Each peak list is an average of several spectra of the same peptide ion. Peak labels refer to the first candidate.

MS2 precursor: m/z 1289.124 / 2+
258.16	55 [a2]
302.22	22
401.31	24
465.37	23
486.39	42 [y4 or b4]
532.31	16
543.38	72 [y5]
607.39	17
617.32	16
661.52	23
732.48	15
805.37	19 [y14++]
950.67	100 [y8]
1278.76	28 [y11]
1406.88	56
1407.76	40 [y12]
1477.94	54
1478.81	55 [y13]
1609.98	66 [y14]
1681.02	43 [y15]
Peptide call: VWAETFYAMAEN(deam)NVMFEGILLK
Conf.: tentative, 50%
Could also be: VWAETFYAMAENN(deam)VMFEGILLK - tentative, 40%
The peaks do not settle the modification site.

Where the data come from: Sampled organism(s): Zea mays. Fragmentation was done with HCD. Fragment tolerance: 0.5 m/z.